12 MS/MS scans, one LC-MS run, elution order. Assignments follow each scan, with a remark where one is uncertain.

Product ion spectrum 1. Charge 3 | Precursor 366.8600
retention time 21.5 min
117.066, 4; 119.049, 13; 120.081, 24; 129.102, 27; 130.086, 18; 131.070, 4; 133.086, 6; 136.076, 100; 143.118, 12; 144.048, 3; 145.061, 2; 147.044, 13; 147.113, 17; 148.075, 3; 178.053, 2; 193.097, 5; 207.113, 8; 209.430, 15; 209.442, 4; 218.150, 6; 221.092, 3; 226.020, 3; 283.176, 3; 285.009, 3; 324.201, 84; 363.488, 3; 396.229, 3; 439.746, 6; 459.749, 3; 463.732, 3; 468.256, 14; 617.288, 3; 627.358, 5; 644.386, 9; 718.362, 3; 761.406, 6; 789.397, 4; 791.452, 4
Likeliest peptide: YGSFGRVNAK
ID confidence: 95%
Calculated monoisotopic mass: 1097.5618 Da; Mass error: -3.3 ppm; Intensity explained: 55%; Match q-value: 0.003; Observed mass: 1097.558 Da
Fragment annotation: 117.066 = int GS-CO | 120.081 = imm. F | 129.102 = y1-H2O | 130.086 = y1-NH3 | 136.076 = imm. Y | 145.061 = int GS | 147.113 = y1 | 193.097 = a2 | 218.150 = y2 | 221.092 = b2 | 396.229 = y7²⁺ | 439.746 = y8²⁺ | 468.256 = y9²⁺ | 627.358 = y6-NH3 | 644.386 = y6 | 791.452 = y7

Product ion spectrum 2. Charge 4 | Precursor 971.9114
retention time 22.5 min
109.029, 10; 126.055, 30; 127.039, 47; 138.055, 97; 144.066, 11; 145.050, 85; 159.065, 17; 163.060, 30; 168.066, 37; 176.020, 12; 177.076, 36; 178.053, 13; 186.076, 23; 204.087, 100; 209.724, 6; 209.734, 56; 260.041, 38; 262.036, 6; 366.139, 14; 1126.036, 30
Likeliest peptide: unidentified
Observed mass: 3883.616 Da

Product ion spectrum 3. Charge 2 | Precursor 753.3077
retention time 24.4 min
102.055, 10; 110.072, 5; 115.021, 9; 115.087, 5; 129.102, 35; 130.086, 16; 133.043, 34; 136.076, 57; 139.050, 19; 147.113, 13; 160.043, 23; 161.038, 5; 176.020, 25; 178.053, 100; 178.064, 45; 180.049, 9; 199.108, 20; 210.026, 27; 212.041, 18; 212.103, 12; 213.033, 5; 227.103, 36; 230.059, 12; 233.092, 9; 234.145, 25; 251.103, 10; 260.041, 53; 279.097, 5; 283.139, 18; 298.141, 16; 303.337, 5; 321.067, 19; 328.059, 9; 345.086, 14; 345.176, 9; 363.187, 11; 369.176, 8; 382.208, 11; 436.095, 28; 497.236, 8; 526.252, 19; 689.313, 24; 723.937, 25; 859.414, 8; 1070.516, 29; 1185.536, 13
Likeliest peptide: C(+57.02)C(+57.02)DPNAVYYESK
ID confidence: 98%
Calculated monoisotopic mass: 1504.5963 Da; Mass error: +3.0 ppm; Intensity explained: 42%; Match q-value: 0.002; Observed mass: 1504.601 Da
Fragment annotation: 102.055 = imm. E | 129.102 = y1-H2O | 130.086 = y1-NH3 | 133.043 = a1 | 136.076 = imm. Y | 147.113 = y1 | 234.145 = y2 | 283.139 = int PNA | 321.067 = b2 | 345.176 = y3-H2O | 363.187 = y3 | 382.208 = int PNAV | 436.095 = b3 | 497.236 = int AVYY | 526.252 = y4 | 689.313 = y5 | 859.414 = y7 | 1070.516 = y9 | 1185.536 = y10

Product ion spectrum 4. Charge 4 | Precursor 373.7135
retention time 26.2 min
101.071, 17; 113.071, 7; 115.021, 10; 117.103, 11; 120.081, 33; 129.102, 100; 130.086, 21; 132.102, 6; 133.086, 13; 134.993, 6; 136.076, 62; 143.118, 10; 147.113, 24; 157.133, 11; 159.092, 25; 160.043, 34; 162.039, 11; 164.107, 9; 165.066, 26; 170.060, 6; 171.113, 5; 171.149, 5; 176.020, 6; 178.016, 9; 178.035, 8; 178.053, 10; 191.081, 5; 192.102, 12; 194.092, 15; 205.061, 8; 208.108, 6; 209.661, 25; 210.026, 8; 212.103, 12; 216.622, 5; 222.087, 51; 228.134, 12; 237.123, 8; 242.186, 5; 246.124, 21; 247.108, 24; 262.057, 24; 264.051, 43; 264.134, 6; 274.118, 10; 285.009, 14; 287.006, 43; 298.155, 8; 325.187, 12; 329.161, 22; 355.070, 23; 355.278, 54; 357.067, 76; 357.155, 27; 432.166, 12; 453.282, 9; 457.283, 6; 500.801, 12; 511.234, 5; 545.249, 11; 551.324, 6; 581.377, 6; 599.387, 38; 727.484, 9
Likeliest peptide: VQYTSWKPNLKK
ID confidence: 99%
Calculated monoisotopic mass: 1490.8245 Da; Mass error: +0.2 ppm; Intensity explained: 28%; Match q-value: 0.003; Observed mass: 1490.825 Da
Fragment annotation: 101.071 = imm. Q | 129.102 = y1-H2O | 130.086 = y1-NH3 | 136.076 = imm. Y | 147.113 = y1 | 159.092 = imm. W | 228.134 = b2 | 457.283 = y7²⁺ | 500.801 = y8²⁺ | 551.324 = y9²⁺ | 599.387 = y5 | 727.484 = y6

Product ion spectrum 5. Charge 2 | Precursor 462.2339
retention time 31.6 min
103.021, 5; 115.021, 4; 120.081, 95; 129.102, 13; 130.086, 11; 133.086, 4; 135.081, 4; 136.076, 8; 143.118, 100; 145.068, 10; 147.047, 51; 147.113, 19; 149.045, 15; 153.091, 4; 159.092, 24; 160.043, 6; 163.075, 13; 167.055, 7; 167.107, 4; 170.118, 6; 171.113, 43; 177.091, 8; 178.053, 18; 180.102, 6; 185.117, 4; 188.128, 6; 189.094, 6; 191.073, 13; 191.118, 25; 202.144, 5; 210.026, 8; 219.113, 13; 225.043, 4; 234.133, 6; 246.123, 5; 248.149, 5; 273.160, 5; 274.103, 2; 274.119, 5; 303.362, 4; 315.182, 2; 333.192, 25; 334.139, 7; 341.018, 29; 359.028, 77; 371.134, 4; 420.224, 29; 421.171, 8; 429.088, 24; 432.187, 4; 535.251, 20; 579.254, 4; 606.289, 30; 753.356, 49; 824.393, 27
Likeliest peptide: VAFADSWK
ID confidence: 99%
Calculated monoisotopic mass: 922.4549 Da; Mass error: -1.8 ppm; Intensity explained: 59%; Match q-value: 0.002; Observed mass: 922.453 Da
Fragment annotation: 120.081 = imm. F | 129.102 = y1-H2O | 130.086 = y1-NH3 | 143.118 = a2 | 147.113 = y1 | 159.092 = imm. W | 171.113 = b2 | 191.118 = int AF-CO | 219.113 = int AF | 246.123 = int SW-CO | 274.103 = int ADS | 274.119 = int SW | 315.182 = y2-H2O | 333.192 = y2 | 334.139 = int FAD | 420.224 = y3 | 421.171 = int FADS | 535.251 = y4 | 606.289 = y5 | 753.356 = y6 | 824.393 = y7

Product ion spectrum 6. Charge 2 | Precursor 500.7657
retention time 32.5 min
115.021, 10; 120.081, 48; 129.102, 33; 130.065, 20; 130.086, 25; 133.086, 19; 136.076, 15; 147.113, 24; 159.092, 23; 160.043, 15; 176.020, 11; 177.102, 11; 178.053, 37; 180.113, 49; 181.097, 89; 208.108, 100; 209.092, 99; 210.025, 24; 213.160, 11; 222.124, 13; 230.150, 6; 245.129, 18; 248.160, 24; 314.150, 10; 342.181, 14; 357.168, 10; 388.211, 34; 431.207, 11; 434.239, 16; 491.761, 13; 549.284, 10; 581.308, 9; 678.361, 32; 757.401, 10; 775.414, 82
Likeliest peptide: QPPPFWTK
ID confidence: 98%
Calculated monoisotopic mass: 999.5178 Da; Mass error: -1.0 ppm; Intensity explained: 65%; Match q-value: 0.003; Observed mass: 999.517 Da
Fragment annotation: 120.081 = imm. F | 129.102 = y1-H2O | 130.086 = y1-NH3 | 147.113 = y1 | 159.092 = imm. W | 208.108 = b2-H2O | 209.092 = b2-NH3 | 230.150 = y2-H2O | 245.129 = int PF | 248.160 = y2 | 342.181 = int PPF | 388.211 = y6²⁺ | 431.207 = int PFW | 434.239 = y3 | 491.761 = p-H2O²⁺ | 549.284 = b5-H2O | 581.308 = y4 | 678.361 = y5 | 757.401 = y6-H2O | 775.414 = y6

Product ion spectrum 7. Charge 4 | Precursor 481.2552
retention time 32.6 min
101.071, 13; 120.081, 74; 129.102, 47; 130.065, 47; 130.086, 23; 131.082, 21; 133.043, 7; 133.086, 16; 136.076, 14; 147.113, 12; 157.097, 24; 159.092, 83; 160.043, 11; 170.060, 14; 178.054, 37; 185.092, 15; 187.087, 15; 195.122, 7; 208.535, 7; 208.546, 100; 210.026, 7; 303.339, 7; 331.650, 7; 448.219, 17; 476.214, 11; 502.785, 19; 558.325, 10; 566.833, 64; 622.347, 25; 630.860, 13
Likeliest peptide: SPSGFWQGSFTRPARIK
ID confidence: 90%
Calculated monoisotopic mass: 1920.9959 Da; Mass error: -2.2 ppm; Intensity explained: 56%; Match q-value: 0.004; Observed mass: 1920.992 Da
Fragment annotation: 101.071 = imm. Q | 120.081 = imm. F | 129.102 = y1-H2O | 130.086 = y1-NH3 | 147.113 = y1 | 157.097 = a2 | 159.092 = imm. W | 185.092 = b2 | 448.219 = a5 | 476.214 = b5 | 558.325 = y10-NH3²⁺ | 566.833 = y10²⁺ | 622.347 = y11-NH3²⁺ | 630.860 = y11²⁺

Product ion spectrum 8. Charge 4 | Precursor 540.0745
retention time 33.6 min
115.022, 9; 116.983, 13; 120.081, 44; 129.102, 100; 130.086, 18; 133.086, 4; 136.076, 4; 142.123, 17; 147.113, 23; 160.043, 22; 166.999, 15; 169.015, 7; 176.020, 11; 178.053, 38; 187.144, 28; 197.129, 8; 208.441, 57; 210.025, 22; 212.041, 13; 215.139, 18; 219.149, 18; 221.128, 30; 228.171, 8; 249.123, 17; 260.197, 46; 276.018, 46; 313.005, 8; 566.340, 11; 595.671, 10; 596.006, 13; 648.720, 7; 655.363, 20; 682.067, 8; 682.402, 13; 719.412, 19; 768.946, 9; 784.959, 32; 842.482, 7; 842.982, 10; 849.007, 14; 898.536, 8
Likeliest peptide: ITFVKPTRIDSIVVRGDLK
ID confidence: 90%
Calculated monoisotopic mass: 2156.2681 Da; Mass error: +0.4 ppm; Intensity explained: 45%; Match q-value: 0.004; Observed mass: 2156.269 Da
Fragment annotation: 120.081 = imm. F | 129.102 = y1-H2O | 130.086 = y1-NH3 | 147.113 = y1 | 187.144 = a2 | 197.129 = b2-H2O | 215.139 = b2 | 260.197 = y2 | 566.340 = y15³⁺ | 682.067 = y18³⁺ | 682.402 = y18³⁺ M+1 | 784.959 = y14²⁺ | 849.007 = y15²⁺ | 898.536 = y16²⁺

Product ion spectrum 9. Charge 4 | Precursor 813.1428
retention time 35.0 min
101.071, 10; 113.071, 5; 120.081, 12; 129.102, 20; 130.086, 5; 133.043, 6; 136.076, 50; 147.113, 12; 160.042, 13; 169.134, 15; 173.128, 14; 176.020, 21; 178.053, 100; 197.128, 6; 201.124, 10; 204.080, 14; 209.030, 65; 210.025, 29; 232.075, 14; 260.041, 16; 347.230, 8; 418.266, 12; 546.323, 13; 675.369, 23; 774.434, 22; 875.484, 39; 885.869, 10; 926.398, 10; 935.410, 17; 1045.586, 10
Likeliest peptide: C(+57.02)AANKEQIC(+57.02)GGGWHNSVYATGLTVEQASLK
ID confidence: 90%
Calculated monoisotopic mass: 3248.5343 Da; Mass error: +2.4 ppm; Intensity explained: 51%; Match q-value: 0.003; Observed mass: 3248.542 Da
Fragment annotation: 101.071 = imm. Q | 129.102 = y1-H2O | 130.086 = y1-NH3 | 133.043 = a1 | 136.076 = imm. Y | 147.113 = y1 | 201.124 = y4-NH3²⁺ | 204.080 = a2 | 232.075 = b2 | 347.230 = y3 | 418.266 = y4 | 546.323 = y5 | 675.369 = y6 | 774.434 = y7 | 875.484 = y8 | 885.869 = b16²⁺ | 926.398 = b17-H2O²⁺ | 935.410 = b17²⁺ | 1045.586 = y10

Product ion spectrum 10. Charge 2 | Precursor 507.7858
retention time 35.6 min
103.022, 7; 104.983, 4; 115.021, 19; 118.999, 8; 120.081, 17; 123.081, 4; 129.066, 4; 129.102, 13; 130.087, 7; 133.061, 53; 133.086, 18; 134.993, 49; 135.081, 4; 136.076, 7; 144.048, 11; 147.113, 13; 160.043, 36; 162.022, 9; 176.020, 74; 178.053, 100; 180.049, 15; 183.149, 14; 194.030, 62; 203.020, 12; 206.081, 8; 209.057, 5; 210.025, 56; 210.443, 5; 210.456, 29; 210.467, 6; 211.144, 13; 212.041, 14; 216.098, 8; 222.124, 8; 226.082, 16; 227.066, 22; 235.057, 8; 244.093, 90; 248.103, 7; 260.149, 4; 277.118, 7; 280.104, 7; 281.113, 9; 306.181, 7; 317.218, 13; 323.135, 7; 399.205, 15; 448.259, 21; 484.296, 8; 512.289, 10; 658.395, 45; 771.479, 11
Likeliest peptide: DQLPIMGIK
ID confidence: 90%
Calculated monoisotopic mass: 1013.5580 Da; Mass error: -0.9 ppm; Intensity explained: 28%; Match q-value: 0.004; Observed mass: 1013.557 Da
Fragment annotation: 129.102 = y1-H2O | 130.087 = y1-NH3 | 147.113 = y1 | 216.098 = a2 | 226.082 = b2-H2O | 227.066 = b2-NH3 | 244.093 = b2 | 317.218 = y3 | 399.205 = int PIMG | 448.259 = y4 | 512.289 = int PIMGI | 658.395 = y6 | 771.479 = y7

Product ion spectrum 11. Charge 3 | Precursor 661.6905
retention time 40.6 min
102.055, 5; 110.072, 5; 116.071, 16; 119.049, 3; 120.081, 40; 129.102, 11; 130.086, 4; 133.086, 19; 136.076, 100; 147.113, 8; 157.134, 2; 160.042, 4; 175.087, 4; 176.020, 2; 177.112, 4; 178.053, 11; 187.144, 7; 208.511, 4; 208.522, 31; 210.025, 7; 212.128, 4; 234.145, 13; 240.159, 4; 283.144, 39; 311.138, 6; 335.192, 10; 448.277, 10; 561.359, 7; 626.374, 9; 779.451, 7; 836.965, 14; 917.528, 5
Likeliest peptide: no peptide assigned
Observed mass: 1982.050 Da

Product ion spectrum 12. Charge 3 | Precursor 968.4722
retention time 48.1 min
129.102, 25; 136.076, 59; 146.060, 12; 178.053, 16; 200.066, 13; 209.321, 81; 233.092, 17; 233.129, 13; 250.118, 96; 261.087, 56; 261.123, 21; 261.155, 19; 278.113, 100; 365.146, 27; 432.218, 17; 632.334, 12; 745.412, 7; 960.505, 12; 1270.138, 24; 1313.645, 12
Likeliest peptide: no reliable match
Observed mass: 2902.395 Da

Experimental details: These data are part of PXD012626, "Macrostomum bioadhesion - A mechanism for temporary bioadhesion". Sample origin: Macrostomum lignano. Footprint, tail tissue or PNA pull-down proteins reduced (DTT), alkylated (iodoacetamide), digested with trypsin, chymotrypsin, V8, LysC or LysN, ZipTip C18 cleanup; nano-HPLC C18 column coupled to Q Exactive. Experimental condition: strain: DV1; material: adhesive footprints. Digestion enzyme: trypsin. Precursors were fragmented using HCD; instrument: Q Exactive.